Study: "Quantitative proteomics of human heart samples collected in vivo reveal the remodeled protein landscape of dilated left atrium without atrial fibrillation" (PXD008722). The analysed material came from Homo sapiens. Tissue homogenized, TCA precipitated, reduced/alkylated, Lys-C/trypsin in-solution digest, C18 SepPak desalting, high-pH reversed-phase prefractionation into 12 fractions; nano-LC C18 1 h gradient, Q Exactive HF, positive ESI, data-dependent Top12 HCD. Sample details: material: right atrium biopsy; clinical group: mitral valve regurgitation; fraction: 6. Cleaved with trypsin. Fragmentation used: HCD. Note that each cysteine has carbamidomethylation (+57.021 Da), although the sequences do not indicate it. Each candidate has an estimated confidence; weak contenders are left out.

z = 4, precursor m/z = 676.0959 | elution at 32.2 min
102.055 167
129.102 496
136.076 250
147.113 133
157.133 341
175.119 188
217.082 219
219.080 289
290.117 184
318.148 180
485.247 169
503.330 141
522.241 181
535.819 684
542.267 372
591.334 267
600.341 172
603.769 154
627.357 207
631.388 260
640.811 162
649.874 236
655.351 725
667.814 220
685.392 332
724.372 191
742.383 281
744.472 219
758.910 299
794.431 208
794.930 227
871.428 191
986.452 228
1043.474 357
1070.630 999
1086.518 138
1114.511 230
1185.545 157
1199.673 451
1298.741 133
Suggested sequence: RQAEGLSEDGAAM(+15.99)AVEPTQIQLSKR
Posterior probability: 99%
Bonds covered: 17 of 24
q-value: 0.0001
Protein match: Dystrophin (DMD, P11532)
Protein positions: 1931-1955
Precursor neutral mass: 2700.354 Da
Residues the ladder does not order: R1-E4, P17-Q19, L22-K24
Peaks accounted for: Imm-E at 102.055, y1 at 175.119, internal SE at 217.082, internal AM(+15.99) at 219.080, internal AAM(+15.99) at 290.117, internal M(+15.99)AV at 318.148, b4 at 485.247, y4 at 503.330, b10(2+) at 522.241, y9(2+) at 535.819, b5 at 542.267, y10-18(2+) at 591.334, y10(2+) at 600.341, a6 at 627.357, y5 at 631.388, y11(2+) at 649.874, b6 at 655.351, y12(2+) at 685.392, b7-18 at 724.372, b7 at 742.383, y6 at 744.472, y13(2+) at 758.910, y14(2+) at 794.431, y14(2+) iso1 at 794.930, b8 at 871.428, b9 at 986.452, b10 at 1043.474, y9 at 1070.630, a11 at 1086.518, b11 at 1114.511, b12 at 1185.545, y10 at 1199.673, y11 at 1298.741